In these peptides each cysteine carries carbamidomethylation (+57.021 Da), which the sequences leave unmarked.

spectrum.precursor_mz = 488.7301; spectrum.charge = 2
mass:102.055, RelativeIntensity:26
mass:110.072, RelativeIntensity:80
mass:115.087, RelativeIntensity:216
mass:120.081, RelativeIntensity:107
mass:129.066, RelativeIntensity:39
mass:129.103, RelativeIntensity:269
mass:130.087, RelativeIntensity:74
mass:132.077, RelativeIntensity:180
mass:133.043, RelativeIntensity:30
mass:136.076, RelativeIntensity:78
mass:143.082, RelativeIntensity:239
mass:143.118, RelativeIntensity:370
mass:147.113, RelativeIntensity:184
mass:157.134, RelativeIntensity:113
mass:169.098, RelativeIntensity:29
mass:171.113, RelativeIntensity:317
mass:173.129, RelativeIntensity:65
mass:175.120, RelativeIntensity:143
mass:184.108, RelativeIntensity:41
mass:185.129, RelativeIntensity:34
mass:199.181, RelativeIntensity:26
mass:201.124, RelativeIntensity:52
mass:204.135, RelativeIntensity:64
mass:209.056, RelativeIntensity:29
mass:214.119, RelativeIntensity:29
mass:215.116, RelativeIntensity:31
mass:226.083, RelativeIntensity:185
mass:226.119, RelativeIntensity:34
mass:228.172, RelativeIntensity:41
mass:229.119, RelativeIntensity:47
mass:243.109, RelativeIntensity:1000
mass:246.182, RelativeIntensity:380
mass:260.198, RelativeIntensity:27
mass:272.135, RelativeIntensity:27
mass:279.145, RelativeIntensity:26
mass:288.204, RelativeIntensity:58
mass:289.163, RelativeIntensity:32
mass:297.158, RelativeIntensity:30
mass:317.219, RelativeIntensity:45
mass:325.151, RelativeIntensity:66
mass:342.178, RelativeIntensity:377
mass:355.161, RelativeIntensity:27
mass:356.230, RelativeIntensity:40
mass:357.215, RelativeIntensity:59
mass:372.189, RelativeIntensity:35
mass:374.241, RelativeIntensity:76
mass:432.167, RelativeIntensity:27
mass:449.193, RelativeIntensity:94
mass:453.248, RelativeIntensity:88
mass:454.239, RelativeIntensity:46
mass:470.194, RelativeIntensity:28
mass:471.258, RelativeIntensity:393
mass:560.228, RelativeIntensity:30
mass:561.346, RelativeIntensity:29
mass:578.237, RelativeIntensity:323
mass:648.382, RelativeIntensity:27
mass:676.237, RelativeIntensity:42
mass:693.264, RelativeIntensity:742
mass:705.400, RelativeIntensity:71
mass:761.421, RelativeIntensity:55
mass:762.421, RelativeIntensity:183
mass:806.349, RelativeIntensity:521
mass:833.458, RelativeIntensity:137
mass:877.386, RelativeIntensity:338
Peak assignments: 693.264 y5, 806.349 y6, 143.118 a2, 877.386 y7, 578.237 y4, 171.113 b2, 175.120 y1, 449.193 y3, 676.237 y5-NH3, 289.163 y2, 560.228 y4-H2O, 133.043 imm. C(cam), 432.167 y3-NH3, 272.135 y2-NH3, 102.055 imm. E
Possible peptides: {"VAIDECNR": "99%"}
Monoisotopic mass: 975.4444 Da; Error: +1.3 ppm; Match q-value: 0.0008; Observed mass: 975.446 Da; Residues the ladder does not order: none

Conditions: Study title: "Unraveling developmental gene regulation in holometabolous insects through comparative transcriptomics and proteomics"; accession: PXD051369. The sample under study is from Bombyx mori. Experimental condition: material: whole animal; time: pupa, day 3 post-pupation; stage: pupa. Proteolytic enzyme: trypsin. The peptide ions were fragmented by HCD; the mass spectrometer was Orbitrap Exploris 480.